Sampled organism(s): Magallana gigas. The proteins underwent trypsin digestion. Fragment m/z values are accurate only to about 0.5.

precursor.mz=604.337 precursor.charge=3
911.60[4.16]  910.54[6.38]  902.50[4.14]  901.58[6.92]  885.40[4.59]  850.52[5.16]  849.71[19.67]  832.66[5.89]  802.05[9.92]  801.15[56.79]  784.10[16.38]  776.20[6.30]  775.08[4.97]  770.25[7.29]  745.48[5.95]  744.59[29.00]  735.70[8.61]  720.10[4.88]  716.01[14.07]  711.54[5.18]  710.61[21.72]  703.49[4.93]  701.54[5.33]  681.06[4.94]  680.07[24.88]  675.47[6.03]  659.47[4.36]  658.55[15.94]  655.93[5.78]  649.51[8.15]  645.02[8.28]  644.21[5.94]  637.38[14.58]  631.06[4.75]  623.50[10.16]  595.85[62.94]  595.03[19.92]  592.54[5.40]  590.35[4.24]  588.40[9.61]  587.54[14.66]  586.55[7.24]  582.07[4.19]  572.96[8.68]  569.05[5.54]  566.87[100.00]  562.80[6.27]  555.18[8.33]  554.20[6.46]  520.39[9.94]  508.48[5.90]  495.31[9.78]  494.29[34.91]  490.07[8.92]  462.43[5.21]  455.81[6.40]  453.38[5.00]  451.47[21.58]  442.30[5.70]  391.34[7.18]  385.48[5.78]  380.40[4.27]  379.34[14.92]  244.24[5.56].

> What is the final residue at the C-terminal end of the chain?
Lysine, K.

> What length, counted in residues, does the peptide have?
16 residues in total.

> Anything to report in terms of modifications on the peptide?
Yes; carbamidomethylation on C11.

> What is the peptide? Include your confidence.
LPLELTKDPEC[Carbamidomethyl]AALIK
Est. probability: 99%

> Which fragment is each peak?
  451.47 y8^2
  453.38 b4
  455.81 b8^2
  566.87 y15^3
  569.05 b10^2
  572.96 y10^2
  623.50 y11^2
  680.07 y12^2
  720.10 b13^2
  744.59 y13^2
  801.15 y14^2
  849.71 y15^2
  901.58 y8
  902.50 y8 iso1
  910.54 b8
  911.60 b8 iso1